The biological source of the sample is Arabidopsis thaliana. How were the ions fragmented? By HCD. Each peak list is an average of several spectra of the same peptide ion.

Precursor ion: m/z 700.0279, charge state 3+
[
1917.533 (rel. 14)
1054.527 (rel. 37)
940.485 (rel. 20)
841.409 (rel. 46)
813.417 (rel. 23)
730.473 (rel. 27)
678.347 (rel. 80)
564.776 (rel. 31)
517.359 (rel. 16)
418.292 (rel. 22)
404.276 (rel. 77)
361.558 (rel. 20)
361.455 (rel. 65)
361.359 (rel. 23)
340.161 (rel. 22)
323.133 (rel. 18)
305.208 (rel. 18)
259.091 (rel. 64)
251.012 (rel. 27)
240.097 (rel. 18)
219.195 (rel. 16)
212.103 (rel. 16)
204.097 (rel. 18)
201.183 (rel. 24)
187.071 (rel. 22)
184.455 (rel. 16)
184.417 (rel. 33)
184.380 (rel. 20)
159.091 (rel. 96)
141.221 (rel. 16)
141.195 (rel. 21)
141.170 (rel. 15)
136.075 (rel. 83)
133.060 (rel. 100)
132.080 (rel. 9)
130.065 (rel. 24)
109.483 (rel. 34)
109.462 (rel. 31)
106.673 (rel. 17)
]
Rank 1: (itraq8)-VC(cam)NYVNWIQQTIAAN (99%)
PTMs: an iTRAQ 8-plex tag on the N-terminus and carbamidomethylation on C2; Chemical formula: C86[13C]7H144N25[15N]O27S; Calculated mass: 2097.0620 Da
Peaks accounted for:
- y1, 133.060
- y2, 204.097
- b1, 404.276
- b3, 678.347
- b4, 841.409
- b5, 940.485
- b6, 1054.527
- y2-NH3, 187.071
- a4, 813.417
- imm Y, 136.075
- imm W, 159.091
- tag ion, 305.208